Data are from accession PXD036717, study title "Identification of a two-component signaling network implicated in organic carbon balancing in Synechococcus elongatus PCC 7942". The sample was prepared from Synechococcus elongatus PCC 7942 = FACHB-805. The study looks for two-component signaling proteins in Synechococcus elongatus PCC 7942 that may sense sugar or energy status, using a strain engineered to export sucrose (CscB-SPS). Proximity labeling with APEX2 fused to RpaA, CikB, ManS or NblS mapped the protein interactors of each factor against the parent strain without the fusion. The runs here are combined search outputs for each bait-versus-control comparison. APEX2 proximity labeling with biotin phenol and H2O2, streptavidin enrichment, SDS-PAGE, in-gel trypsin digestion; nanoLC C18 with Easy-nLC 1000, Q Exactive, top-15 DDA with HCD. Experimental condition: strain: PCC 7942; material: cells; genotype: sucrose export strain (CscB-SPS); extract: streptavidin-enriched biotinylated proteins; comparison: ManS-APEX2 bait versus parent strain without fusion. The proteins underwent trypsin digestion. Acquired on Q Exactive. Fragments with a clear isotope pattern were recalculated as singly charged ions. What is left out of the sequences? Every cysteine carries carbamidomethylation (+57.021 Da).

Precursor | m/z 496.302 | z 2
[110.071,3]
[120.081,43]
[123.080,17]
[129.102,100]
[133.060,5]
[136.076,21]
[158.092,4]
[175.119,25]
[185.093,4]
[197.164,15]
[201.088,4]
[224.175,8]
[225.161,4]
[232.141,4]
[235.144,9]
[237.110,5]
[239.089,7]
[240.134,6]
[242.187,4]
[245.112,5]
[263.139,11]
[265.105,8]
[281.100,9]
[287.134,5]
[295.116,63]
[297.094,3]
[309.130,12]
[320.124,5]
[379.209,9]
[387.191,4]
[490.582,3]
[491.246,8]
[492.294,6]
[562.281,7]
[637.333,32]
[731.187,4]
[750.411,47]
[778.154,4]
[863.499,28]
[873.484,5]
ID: KLIGLYER
Posterior probability: 0.99
PTMs: none | Calculated monoisotopic mass: 990.5862 Da | Matched intensity: 31% | Bonds covered: 4 of 7 | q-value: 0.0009 | Observed mass: 990.589 Da | Stretches of unproven order: G4-E7
Peak identities: 136.076 -> imm Y, 158.092 -> y1-17, 175.119 -> y1, 224.175 -> b2-18, 225.161 -> b2-17, 242.187 -> b2, 287.134 -> y2-17, 637.333 -> y5, 750.411 -> y6, 863.499 -> y7